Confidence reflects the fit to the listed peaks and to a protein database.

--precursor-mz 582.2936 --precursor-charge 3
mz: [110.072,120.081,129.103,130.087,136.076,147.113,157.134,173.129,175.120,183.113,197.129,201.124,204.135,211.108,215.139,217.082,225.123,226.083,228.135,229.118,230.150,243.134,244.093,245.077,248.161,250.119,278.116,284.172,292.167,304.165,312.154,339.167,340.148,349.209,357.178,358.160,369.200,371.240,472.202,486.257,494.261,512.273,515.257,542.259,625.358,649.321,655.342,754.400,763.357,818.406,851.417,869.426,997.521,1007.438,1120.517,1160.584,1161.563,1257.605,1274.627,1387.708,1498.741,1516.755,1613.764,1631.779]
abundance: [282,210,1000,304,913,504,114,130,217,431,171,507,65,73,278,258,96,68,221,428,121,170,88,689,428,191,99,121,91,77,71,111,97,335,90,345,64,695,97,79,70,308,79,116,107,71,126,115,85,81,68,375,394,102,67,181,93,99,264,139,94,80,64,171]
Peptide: LDELNYKDEIYTTK - 0.99
Modified residues: none
Calculated mass: 1743.8567 Da
Mass error: +1.3 ppm
Share of listed intensity explained: 74%
Bonds covered: 13 of 13
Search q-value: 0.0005
Residues the ladder does not order: none
Annotated peaks: {"129.10": "y1-H2O", "130.09": "y1-NH3", "136.08": "imm. Y", "147.11": "y1", "201.12": "a2", "211.11": "b2-H2O", "215.14": "EL-CO internal", "217.08": "DE-CO internal", "225.12": "EL-H2O internal", "228.14": "LN internal", "229.12": "b2", "230.15": "y2-H2O", "243.13": "EL internal", "245.08": "DE internal", "248.16": "y2", "250.12": "NY-CO internal", "278.12": "NY internal", "292.17": "YK internal", "339.17": "ELN-H2O internal", "340.15": "b3-H2O", "349.21": "y3", "357.18": "ELN internal", "358.16": "b3", "472.20": "DELN internal", "486.26": "KDEI internal", "494.26": "y4-H2O", "512.27": "y4", "625.36": "y5", "754.40": "y6", "851.42": "y7-H2O", "869.43": "y7", "997.52": "y8", "1120.52": "b9", "1160.58": "y9", "1257.61": "y10-NH3", "1274.63": "y10", "1387.71": "y11", "1498.74": "y12-H2O", "1516.76": "y12", "1613.76": "y13-H2O", "1631.78": "y13"}

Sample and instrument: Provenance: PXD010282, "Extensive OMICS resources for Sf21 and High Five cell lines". The study's record names Spodoptera frugiperda and Trichoplusia ni. Recorded for this sample: strain: Sf21; material: cells; extract: tryptic peptides, high pH reversed-phase prefractionated; method: MaxQuant Andromeda peak list, HCD FTMS. Proteins were proteolysed with trypsin. The peak lists were processed by MaxQuant, which moves fragments of known charge to their 1+ m/z.